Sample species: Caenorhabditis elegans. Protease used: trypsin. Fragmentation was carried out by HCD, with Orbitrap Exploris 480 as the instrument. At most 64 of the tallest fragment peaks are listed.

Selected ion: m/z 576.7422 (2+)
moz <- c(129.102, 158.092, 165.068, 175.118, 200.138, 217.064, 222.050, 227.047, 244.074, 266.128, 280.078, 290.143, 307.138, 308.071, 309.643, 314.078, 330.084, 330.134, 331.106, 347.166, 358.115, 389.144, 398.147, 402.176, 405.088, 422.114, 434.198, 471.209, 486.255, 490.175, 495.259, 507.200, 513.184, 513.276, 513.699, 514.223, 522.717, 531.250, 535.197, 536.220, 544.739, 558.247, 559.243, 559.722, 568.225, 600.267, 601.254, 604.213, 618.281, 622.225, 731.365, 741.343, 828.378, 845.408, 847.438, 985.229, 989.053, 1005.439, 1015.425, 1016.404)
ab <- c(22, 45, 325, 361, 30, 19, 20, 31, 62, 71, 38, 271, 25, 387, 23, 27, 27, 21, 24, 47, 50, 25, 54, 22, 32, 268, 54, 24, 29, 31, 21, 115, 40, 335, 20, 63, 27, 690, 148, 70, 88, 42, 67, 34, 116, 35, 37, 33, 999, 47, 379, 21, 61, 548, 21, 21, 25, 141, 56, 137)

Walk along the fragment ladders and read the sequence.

Precursor m/z 576.7422, charge 2+, neutral mass 1151.470 Da.

With water plus a proton (19.018) as the starting point, the y ladder from the C-terminus reads:
y1 175.118: +156.100 = R
y2 290.143: +115.025 = D
y3 347.166: +57.023 = G
y4 434.198: +87.032 = S
y5 531.250: +97.052 = P
y6 618.281: +87.031 = S
y7 731.365: +113.084 = L/I
y8 845.408: +114.043 = N
y9 1005.439: +160.031 = C(+57.02)
Subtract the last y ion from the whole peptide (MH+): 147.04 = M(+15.99)

b fragments, read from the N-terminus, starting with one proton (1.007):
b2 308.071: +307.064 = a gap that could be C(+57.02) + M(+15.99)
b3 422.114: +114.043 = N
b4 535.197: +113.083 = L/I
b5 622.225: +87.028 = S

M[+15.9949]C[+57.0215]NISPSGDR, calculated mass 1151.470 Da, is the peptide that was matched. The mass differences alone cannot distinguish L from I.

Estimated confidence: confident
Annotated peaks: y1-NH3 at 158.09; y1 at 175.12; b2-CH4SO at 244.07; y5(2+) at 266.13; a2 at 280.08; y2 at 290.14; b2 at 308.07; y6(2+) at 309.64; y3 at 347.17; b3-CH4SO at 358.12; b3-NH3 at 405.09; b3 at 422.11; y4 at 434.20; a4 at 507.20; y5-NH3 at 514.22; y5 at 531.25; b4 at 535.20; precursor-CH4SO(2+) at 544.74; precursor-NH3(2+) at 568.23; y6-H2O at 600.27; y6-NH3 at 601.25; b5-H2O at 604.21; y6 at 618.28; b5 at 622.23; y7 at 731.37; y8-NH3 at 828.38; y8 at 845.41; y9 at 1005.44